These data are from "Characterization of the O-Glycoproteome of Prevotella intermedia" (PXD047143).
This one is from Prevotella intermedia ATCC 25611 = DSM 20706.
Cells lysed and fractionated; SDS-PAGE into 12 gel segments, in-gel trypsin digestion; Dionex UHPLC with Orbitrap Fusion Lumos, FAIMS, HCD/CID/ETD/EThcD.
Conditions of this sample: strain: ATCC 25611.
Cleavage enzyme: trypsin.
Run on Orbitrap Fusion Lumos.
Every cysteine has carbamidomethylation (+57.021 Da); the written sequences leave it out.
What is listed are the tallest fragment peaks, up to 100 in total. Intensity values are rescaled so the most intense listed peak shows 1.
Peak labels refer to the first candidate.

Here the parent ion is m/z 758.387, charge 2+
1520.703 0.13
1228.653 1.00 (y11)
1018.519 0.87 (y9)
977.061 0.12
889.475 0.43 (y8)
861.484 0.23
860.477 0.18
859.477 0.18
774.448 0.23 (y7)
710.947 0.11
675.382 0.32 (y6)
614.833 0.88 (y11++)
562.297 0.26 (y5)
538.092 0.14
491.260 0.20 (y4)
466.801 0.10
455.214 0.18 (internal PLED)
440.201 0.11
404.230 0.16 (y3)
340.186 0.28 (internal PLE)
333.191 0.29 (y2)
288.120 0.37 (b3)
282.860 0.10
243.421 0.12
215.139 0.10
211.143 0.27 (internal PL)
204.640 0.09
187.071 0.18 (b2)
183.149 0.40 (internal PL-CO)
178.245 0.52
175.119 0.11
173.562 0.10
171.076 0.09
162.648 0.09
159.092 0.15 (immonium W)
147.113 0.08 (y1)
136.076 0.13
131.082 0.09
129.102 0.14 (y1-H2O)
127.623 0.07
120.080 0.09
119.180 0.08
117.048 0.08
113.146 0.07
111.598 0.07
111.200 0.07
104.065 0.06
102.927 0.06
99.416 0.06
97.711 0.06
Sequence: ADTPLEDVLASAWK
Confidence: confident, 99%
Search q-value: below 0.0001; Protein match: UDP-glucose 4-epimerase (galE, A0A2D3LLG2); Protein's organism: Prevotella intermedia; Measured neutral mass: 1514.759 Da